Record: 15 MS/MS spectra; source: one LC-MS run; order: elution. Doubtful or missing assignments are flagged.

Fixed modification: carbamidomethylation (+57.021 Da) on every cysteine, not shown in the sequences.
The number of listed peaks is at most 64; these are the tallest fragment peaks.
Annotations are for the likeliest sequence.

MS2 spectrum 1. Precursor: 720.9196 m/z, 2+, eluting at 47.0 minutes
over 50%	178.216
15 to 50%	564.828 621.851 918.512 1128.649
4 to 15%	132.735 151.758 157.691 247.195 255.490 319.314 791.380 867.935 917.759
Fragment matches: 564.828: y8²⁺; 621.851: y9²⁺; 918.512: y6; 1128.649: y8
Candidates, best first:
1. VVNPLFEK(gg)RPK	70%
2. VVNPLFEKRPK(gg)	15%

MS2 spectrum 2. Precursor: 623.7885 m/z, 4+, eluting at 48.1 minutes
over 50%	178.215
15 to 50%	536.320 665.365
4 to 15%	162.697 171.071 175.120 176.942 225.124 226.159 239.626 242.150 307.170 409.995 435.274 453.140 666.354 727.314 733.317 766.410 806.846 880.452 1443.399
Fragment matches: 175.120: y1; 225.124: b2-NH3; 242.150: b2; 435.274: y3; 536.320: y4; 665.365: y5; 733.317: b12-H2O²⁺; 766.410: y6; 806.846: b13²⁺; 880.452: y7
Candidates, best first:
1. LQCK(gg)GHGECPTTENTETFIR	90%

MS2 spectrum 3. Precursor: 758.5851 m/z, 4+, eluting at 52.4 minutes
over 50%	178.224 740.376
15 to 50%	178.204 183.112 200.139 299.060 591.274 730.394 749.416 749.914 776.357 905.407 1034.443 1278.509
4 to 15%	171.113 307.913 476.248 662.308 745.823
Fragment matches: 200.139: a2; 476.248: y4; 591.274: y5; 662.308: y6; 776.357: y7; 905.407: y8; 1034.443: y9; 1278.509: y11
Candidates, best first:
1. QVDGDNSHVEM(ox)K(gg)LAVDEEENADNNTK	90%

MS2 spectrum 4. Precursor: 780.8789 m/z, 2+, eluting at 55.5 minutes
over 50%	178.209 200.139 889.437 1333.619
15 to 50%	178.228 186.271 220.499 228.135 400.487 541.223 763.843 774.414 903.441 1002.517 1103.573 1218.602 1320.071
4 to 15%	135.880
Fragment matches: 200.139: a2; 228.135: b2; 541.223: b5-H2O; 774.414: y5; 889.437: y6; 1002.517: y7; 1103.573: y8; 1218.602: y9; 1333.619: y10
Candidates, best first:
1. NLDDTIDDEK(gg)LR	99%

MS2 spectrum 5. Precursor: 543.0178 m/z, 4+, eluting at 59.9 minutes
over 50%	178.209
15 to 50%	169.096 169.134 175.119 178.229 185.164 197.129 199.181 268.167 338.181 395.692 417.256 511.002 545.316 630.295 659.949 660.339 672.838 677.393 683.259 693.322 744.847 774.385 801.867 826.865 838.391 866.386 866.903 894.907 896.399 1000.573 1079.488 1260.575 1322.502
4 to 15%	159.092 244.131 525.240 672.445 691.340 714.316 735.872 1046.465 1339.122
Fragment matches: 159.092: immonium W; 169.096: b2; 175.119: y1; 268.167: b3; 417.256: y2; 545.316: y3; 660.339: y4; 801.867: y12²⁺; 894.907: y13²⁺; 1260.575: y9
Candidates, best first:
1. APVIWDNIHANDYDQK(gg)R	99%

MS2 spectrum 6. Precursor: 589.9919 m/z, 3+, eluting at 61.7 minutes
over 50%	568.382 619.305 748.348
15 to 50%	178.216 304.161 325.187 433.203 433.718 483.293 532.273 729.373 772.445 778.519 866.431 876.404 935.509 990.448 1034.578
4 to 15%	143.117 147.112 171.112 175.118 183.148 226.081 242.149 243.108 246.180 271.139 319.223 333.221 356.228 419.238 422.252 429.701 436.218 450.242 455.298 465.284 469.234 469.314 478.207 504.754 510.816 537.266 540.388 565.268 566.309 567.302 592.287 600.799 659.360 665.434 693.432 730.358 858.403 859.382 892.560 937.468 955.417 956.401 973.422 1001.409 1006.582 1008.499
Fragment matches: 175.118: y1; 243.108: NQ internal; 304.161: y2; 325.187: PLN internal; 333.221: b5²⁺; 356.228: b2; 429.701: y7-H2O²⁺; 433.203: y3; 455.298: K(gg)LV internal; 469.314: b3; 510.816: b8²⁺; 532.273: y4; 540.388: a4; 568.382: b4; 592.287: y10-NH3²⁺; 600.799: y10²⁺; 619.305: y5; 665.434: b5; 748.348: y6; 778.519: b6; 859.382: y7-NH3; 876.404: y7; 892.560: b7; 973.422: y8-NH3; 990.448: y8
Candidates, best first:
1. LK(gg)LVPLNQESVEER	99%
Likely also present: GLAAHYFFPR/2 at m/z 589.81, with 171.112: b2; 242.149: b3; 419.238: y3; 566.309: y4; 729.373: y5; 866.431: y6; 937.468: y7; 1008.499: y8

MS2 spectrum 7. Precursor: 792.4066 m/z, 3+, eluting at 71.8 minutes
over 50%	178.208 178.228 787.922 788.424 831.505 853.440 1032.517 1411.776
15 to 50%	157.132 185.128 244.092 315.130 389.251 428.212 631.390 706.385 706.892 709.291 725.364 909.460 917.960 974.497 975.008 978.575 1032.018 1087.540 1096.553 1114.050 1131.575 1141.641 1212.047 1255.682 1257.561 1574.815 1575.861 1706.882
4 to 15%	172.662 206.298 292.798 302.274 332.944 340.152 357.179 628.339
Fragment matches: 157.132: a2; 185.128: b2; 244.092: QD internal; 315.130: AQD internal; 357.179: QDL internal; 389.251: y3; 428.212: b4; 628.339: y9²⁺; 631.390: y4; 706.385: y11²⁺; 706.892: y11²⁺ isotope; 787.922: y12²⁺; 788.424: y12²⁺ isotope; 831.505: y6; 853.440: y13²⁺; 909.460: y14-NH3²⁺; 917.960: y14²⁺; 974.497: y15²⁺; 975.008: y15²⁺ isotope; 978.575: y7; 1032.018: y16²⁺; 1032.517: y16²⁺ isotope; 1087.540: y17-NH3²⁺; 1131.575: y18²⁺; 1141.641: y8; 1255.682: y9; 1411.776: y11; 1574.815: y12
Candidates, best first:
1. IAQDLEMYGVNYFSIK(gg)NKK	55%
2. IAQDLEMYGVNYFSIKNK(gg)K	40%

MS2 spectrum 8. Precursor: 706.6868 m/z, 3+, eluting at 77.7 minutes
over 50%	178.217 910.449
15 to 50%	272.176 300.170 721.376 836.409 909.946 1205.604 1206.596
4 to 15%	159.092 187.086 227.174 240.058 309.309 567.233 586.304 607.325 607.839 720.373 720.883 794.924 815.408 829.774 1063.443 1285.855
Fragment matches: 159.092: immonium W; 272.176: a2; 300.170: b2; 836.409: y13²⁺; 909.946: y14²⁺; 910.449: y14²⁺ isotope; 1205.604: y9
Candidates, best first:
1. LWFTLDHPPK(gg)DWAYSK	45%
2. LWFTLDHPPKDWAYSK(gg)	15%
3. anything else	40%

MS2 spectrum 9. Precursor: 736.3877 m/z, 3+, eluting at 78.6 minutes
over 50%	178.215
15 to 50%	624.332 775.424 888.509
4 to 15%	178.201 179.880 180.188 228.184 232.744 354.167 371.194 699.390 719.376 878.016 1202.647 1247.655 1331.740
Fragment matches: 354.167: b3-NH3; 371.194: b3; 775.424: y6; 888.509: y7; 1202.647: y10
Candidates, best first:
1. QELAAISYETNVLGFK(gg)GPR	60%
2. anything else	40%

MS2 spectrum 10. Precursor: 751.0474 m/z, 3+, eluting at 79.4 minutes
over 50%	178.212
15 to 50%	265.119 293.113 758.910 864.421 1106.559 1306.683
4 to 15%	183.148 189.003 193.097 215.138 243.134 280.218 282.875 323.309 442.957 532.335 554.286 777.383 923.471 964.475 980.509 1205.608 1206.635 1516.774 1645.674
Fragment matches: 215.138: LT internal; 243.134: EL internal; 265.119: a2; 293.113: b2; 758.910: y13²⁺; 777.383: y7; 864.421: y8; 923.471: y16²⁺; 1106.559: y9; 1306.683: y11
Candidates, best first:
1. YELEEAPLTVK(gg)SDMSAVVR	90%

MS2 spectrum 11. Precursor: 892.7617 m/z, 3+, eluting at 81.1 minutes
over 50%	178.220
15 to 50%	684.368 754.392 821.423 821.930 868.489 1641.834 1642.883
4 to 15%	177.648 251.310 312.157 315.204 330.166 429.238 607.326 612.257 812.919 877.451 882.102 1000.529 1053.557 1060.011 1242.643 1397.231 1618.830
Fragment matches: 607.326: y5; 612.257: b6-NH3; 754.392: y6; 812.919: y13-NH3²⁺; 821.423: y13²⁺; 821.930: y13²⁺ isotope; 1000.529: y8; 1060.011: y17²⁺; 1242.643: y9; 1641.834: y13
Candidates, best first:
1. QDSINAYNEPNSTK(gg)FVFMLSTR	90%

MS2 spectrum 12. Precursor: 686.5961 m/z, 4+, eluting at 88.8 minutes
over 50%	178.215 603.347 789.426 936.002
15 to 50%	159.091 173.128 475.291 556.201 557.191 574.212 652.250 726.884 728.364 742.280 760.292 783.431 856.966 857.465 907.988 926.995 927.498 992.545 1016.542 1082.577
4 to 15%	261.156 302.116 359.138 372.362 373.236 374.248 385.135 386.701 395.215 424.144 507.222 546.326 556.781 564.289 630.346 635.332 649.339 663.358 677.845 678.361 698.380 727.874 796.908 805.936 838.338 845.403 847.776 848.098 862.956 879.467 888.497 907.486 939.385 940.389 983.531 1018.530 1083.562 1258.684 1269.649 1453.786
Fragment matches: 159.091: immonium W; 261.156: y2; 302.116: DW internal; 359.138: GDW internal; 385.135: b4-NH3; 386.701: y7-NH3²⁺; 395.215: y7²⁺; 475.291: y4; 546.326: y5; 556.201: b6-H2O; 557.191: b6-NH3; 574.212: b6; 603.347: y6; 698.380: y12²⁺; 726.884: y13²⁺; 742.280: b7-H2O; 760.292: b7; 783.431: y14²⁺; 789.426: y7; 856.966: y15²⁺; 857.465: y15²⁺ isotope; 888.497: y8; 907.486: y16²⁺; 907.988: y16²⁺ isotope; 926.995: y17-H2O²⁺; 927.498: y17-NH3²⁺; 936.002: y17²⁺; 983.531: y18-H2O²⁺; 992.545: y18²⁺; 1016.542: y10; 1258.684: y11
Candidates, best first:
1. QGDTGDWIGTFLGHK(gg)GAVWGATLNK	99%

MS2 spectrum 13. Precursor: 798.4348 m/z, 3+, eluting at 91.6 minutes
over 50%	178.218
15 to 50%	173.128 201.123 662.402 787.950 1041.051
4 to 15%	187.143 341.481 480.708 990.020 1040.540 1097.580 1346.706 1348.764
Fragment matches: 173.128: a2; 201.123: b2; 662.402: y6; 990.020: y16²⁺; 1040.540: y17²⁺; 1041.051: y17²⁺ isotope; 1346.706: y11
Candidates, best first:
1. TVITEEFKVPDK(gg)MVGFIIGR	85%
2. anything else	15%

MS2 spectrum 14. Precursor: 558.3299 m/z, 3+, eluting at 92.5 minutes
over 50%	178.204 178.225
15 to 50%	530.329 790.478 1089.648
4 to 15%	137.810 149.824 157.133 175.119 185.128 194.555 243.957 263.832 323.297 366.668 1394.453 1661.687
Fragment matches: 157.133: a2; 175.119: y1; 185.128: b2; 530.329: y4; 790.478: y6; 1089.648: y8
Candidates, best first:
1. IATANLGK(gg)FLELLR	90%

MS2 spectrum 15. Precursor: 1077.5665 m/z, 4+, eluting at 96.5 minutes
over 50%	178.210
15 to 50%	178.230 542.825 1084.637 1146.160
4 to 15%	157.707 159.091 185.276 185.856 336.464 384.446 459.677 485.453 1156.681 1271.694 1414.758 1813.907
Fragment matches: 159.091: immonium W; 542.825: y10²⁺; 1084.637: y10; 1146.160: y22²⁺; 1414.758: y27²⁺; 1813.907: b34-NH3²⁺
Candidates, best first:
1. FSGFTQK(gg)LAGAWASEAYSPQGLKPVVSTEAPPIIFATPTK	60%
2. anything else	40%

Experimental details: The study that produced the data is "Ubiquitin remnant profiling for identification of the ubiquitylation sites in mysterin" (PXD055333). The sample originates from Homo sapiens. Sample conditions: strain: HEK293T; material: cells; genotype: mysterin RING finger mutant (H4014N) overexpression; extract: K-ε-GG ubiquitin remnant peptide enrichment. Cleaved with trypsin. Spectra were acquired by HCD fragmentation; the instrument was Orbitrap Fusion Lumos.